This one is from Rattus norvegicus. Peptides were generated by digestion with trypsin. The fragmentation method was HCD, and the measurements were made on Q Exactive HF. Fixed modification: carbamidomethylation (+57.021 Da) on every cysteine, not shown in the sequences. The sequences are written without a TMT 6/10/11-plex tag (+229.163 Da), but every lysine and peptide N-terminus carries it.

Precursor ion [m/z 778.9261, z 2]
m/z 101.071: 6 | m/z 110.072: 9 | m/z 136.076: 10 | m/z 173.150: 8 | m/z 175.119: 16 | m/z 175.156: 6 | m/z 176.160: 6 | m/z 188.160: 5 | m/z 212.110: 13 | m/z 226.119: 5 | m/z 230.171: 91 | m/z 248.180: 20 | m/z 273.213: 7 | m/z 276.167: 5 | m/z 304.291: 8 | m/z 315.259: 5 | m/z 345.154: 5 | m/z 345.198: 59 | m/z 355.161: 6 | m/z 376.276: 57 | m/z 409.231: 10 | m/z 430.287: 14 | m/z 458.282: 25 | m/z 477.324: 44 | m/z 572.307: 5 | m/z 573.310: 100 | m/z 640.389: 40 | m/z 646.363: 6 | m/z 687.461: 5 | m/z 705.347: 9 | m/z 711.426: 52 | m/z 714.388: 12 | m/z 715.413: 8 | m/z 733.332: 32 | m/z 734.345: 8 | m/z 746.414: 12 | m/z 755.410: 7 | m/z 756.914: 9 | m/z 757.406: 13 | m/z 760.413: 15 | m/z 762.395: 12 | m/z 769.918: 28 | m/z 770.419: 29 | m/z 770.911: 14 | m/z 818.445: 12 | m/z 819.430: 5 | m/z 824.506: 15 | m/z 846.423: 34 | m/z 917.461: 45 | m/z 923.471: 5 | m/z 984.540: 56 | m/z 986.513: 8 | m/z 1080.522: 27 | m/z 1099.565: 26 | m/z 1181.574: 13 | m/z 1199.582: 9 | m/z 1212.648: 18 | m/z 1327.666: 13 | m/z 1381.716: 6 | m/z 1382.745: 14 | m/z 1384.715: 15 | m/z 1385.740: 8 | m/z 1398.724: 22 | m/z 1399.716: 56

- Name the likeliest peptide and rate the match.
  DIDCIAYTK
Chance of being right: 99%

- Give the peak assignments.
  b3 (573.310) | intact tag (230.171) | b1 (345.198) | y1 (376.276) | y6 (984.540) | y4 (711.426) | b6 (917.461) | y2 (477.324) | y3 (640.389) | b5 (846.423) | b4 (733.332) | parent-NH3(2+) (770.419) | parent-H2O(2+) (769.918) | b7 (1080.522) | y7 (1099.565) | b2 (458.282) | y8 (1212.648) | y5 (824.506) | a2 (430.287) | b8 (1181.574) | Y immonium (136.076) | a4 (705.347)

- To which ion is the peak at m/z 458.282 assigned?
  The annotation at m/z 458.282 is b2, which stands for the first 2 residues (DI), charge 1+.

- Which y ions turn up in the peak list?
  y1, y2, y3, y4, y5, y6, y7 and y8.